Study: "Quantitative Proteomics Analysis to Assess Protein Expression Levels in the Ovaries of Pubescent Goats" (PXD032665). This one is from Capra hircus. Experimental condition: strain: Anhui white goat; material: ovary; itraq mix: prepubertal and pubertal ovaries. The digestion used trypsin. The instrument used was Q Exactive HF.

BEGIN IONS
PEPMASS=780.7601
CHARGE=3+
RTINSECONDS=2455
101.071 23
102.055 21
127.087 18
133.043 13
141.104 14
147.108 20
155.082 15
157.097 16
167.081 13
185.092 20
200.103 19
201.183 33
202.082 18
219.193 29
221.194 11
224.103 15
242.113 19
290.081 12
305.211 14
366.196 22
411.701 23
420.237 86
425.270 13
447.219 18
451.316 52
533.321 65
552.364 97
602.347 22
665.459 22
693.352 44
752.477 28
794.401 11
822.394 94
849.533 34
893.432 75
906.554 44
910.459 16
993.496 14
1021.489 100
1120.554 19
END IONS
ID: (itraq8)-DIC(cam)EAQVNSLGPSITK(itraq8), 0.99
Mods: an iTRAQ 8-plex tag on the N-terminus, carbamidomethylation on C3 and an iTRAQ 8-plex tag on K16
Formula: C86[13C]14H170N26[15N]2O33S
Calculated monoisotopic mass: 2339.2616 Da
Error: -1.3 ppm
Bond coverage: 12 of 15
Observed mass: 2339.258 Da
Residues whose order the peaks leave open: N8-L10, S13-I14
Fragment ions: [(451.32, "y1"), (552.36, "y2"), (752.48, "y4"), (849.53, "y5"), (425.27, "y5++"), (906.55, "y6"), (420.24, "b1"), (533.32, "b2"), (693.35, "b3"), (822.39, "b4"), (893.43, "b5"), (1021.49, "b6"), (1120.55, "b7"), (602.35, "y9-NH3++"), (794.40, "a4"), (993.50, "a6"), (127.09, "int. GP-CO"), (155.08, "int. GP"), (157.10, "int. PS-CO"), (167.08, "int. PS-H2O"), (185.09, "int. PS"), (200.10, "int. AQ"), (202.08, "int. NS"), (224.10, "int. GPS-H2O"), (242.11, "int. GPS"), (290.08, "int. C(cam)E"), (101.07, "immonium Q"), (102.06, "immonium E"), (133.04, "immonium C(cam)"), (305.21, "tag ion")]